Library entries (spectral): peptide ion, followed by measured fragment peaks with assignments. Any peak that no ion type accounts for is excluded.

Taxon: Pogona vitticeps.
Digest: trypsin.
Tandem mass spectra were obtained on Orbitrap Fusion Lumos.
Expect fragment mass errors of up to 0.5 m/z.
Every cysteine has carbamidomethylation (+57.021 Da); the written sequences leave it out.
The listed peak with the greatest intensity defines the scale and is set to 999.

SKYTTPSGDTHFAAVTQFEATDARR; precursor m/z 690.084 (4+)
216.33	158	b2
379.34	92	b3
597.94	70	y10(2+)
683.17	139	y12(2+)
685.67	119	precursor-H2O(4+)
694.25	138	y19(3+)
718.70	339	y13(2+)
760.34	512	y21(3+)
773.48	97	b15-H2O(2+)
791.94	214	y14(2+)
848.25	200	y23(3+)
860.73	169	y15(2+)
910.88	94	y16(2+)
997.30	167	y18(2+)
1040.71	245	y19(2+)
1089.28	999	y20(2+)
1139.80	160	y21(2+)
Estimated probability: 99%

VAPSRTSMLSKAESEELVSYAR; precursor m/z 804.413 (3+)
595.45	418	y5
615.68	379	b12(2+)
680.21	278	b13(2+)
830.58	368	b8
837.59	533	y7
943.65	507	b9
951.38	440	y17(2+)
966.60	468	y8
1012.56	286	b10-H2O
1030.67	630	b10
1053.63	920	y9
1158.66	260	b11
1164.61	261	y10-H2O
1182.59	854	y10
1253.65	999	y11
Estimated probability: 99%

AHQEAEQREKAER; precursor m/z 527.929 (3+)
175.20	27	y1
181.18	37	a2
209.15	177	b2
337.20	31	b3
458.94	120	y7(2+) or y11(3+)
466.33	16	b4
503.40	128	y4
504.53	453	y12(3+)
558.85	74	y9(2+)
623.53	215	y10(2+)
666.39	31	b6
678.63	220	y11-H2O(2+)
687.55	999	y11(2+)
704.54	26	b12(2+)
Estimated probability: 99%